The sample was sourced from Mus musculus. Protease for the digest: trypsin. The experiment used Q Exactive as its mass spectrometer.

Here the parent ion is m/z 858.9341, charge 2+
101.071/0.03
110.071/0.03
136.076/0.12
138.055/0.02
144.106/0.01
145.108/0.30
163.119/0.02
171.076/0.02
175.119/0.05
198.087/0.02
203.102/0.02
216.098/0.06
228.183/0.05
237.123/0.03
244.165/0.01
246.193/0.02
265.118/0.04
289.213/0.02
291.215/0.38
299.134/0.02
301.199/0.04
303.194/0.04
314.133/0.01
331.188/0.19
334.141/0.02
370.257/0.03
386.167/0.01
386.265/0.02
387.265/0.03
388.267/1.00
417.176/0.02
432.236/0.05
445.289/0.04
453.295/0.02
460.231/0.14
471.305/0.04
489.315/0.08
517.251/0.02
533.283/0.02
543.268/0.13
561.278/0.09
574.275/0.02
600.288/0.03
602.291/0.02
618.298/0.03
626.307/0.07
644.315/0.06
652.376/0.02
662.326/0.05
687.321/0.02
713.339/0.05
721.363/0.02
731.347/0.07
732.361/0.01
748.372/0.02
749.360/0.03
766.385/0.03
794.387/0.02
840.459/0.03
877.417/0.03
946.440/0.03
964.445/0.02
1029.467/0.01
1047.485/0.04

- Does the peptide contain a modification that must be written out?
  Yes, as follows: an iTRAQ 4-plex tag on the N-terminus and an iTRAQ 4-plex tag on K12.

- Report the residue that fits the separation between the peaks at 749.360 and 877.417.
  Observed 128.057, residue mass 128.059, matched to glutamine (Q).

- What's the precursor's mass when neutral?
  Multiplying (m/z − 1.00728) by 2 gives a neutral mass of 1715.854 Da.

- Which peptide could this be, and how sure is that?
  [+144.1021]-WETTSQSTYTPK[+144.1021]
Probability correct: 99%

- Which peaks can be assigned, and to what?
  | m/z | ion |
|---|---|
| 291.215 | y1 |
| 388.267 | y2 |
| 489.315 | y3 |
| 652.376 | y4 |
| 840.459 | y6 |
| 331.188 | b1 |
| 460.231 | b2 |
| 561.278 | b3 |
| 662.326 | b4 |
| 749.360 | b5 |
| 877.417 | b6 |
| 964.445 | b7 |
| 370.257 | y2-H2O |
| 471.305 | y3-H2O |
| 543.268 | b3-H2O |
| 644.315 | b4-H2O |
| 731.347 | b5-H2O |
| 946.440 | b7-H2O |
| 1047.485 | b8-H2O |
| 303.194 | a1 |
| 432.236 | a2 |
| 533.283 | a3 |
| 721.363 | a5 |
| 198.087 | internal-SQ-H2O |
| 203.102 | internal-TT |
| 216.098 | internal-SQ |
| 237.123 | internal-TY-CO |
| 265.118 | internal-TY |
| 101.071 | immonium Q |
| 136.076 | immonium Y |
| 145.108 | intact tag |

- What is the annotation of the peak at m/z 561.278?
  At m/z 561.278: b3, corresponding to the first 3 residues (WET), charge 1+.

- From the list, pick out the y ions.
  y1, y2, y3, y4 and y6.

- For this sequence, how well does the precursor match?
  Taking 858.9378 as the calculated m/z, the error equals -4.3 ppm.

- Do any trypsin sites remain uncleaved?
  None.